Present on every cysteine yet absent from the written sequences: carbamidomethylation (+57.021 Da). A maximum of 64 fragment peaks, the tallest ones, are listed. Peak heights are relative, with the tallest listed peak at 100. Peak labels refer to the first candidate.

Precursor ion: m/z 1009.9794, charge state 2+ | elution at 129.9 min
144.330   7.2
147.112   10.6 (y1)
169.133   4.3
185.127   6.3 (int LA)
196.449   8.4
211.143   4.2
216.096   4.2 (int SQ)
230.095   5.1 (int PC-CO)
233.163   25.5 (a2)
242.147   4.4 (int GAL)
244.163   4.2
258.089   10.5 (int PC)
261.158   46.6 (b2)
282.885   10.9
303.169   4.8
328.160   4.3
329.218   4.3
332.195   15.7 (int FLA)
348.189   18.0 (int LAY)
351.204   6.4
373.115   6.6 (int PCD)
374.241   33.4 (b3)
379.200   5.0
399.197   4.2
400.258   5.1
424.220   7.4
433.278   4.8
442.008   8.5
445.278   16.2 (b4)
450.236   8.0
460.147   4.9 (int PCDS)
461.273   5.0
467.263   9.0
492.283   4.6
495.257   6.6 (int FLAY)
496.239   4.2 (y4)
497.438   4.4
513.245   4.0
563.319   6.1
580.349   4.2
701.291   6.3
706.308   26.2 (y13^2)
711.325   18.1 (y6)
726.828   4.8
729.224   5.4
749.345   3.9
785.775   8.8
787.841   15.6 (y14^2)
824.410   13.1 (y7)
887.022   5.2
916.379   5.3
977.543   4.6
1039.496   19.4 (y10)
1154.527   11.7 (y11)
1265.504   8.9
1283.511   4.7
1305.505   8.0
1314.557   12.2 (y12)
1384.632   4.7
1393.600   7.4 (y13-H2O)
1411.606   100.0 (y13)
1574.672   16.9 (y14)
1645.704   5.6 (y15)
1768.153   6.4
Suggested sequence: LFLAYPCDSGALSQSFDK [confident]
Elemental formula: C91H135N21O29S | Error: -0.6 ppm | Explained intensity: 68% | Source protein: TBC1 domain family member 15 (TBC1D17, A0A671XIJ7) | Species: Sparus aurata | Precursor neutral mass: 2017.944 Da | Stretches of unproven order: L1-F2, S9-A11, S13-Q14, S15-D17

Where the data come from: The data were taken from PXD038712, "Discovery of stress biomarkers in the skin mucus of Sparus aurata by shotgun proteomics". The analysed material came from Sparus aurata. Protease used: trypsin. MS/MS acquired on Q Exactive.